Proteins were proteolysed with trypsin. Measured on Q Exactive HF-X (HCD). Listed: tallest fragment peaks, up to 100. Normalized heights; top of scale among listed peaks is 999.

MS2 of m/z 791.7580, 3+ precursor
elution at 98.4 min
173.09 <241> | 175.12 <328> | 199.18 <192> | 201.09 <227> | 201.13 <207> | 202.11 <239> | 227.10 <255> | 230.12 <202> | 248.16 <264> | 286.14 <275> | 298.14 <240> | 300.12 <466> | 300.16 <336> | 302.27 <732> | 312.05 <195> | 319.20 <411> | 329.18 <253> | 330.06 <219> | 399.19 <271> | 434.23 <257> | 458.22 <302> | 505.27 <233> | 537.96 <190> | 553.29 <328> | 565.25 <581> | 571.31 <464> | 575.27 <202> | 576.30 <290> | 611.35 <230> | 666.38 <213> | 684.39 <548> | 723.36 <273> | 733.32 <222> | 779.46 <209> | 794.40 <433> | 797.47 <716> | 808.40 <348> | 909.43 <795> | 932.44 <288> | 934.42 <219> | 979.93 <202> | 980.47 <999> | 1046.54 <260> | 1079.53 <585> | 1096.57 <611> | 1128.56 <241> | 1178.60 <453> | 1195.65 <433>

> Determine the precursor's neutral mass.
Mass (neutral) 2372.252 Da, computed as (m/z − 1.00728) × 3.

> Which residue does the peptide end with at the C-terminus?
Threonine (T)

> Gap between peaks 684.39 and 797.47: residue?
The observed gap, 113.08, agrees with the residue mass of leucine or isoleucine (L/I), 113.08.

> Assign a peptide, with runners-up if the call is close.
TAGVEIILPSDVVVADAFAADAKT
P(correct): 99%

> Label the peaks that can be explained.
m/z 173.09: b2
m/z 230.12: b3
m/z 248.16: y2
m/z 286.14: internal GVE
m/z 300.12: internal PSD
m/z 319.20: y3
m/z 329.18: b4
m/z 399.19: internal PSDV
m/z 434.23: y4
m/z 458.22: b5
m/z 505.27: y5
m/z 553.29: b6-18
m/z 571.31: b6
m/z 576.30: y6
m/z 666.38: b7-18
m/z 684.39: b7
m/z 723.36: y7
m/z 779.46: b8-18
m/z 794.40: y8
m/z 797.47: b8
m/z 909.43: y9
m/z 980.47: y10
m/z 1079.53: y11
m/z 1096.57: b11
m/z 1178.60: y12
m/z 1195.65: b12

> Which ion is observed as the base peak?
Peak m/z 980.47 -> y10: the last 10 residues (ADAFAADAKT), charge 1+.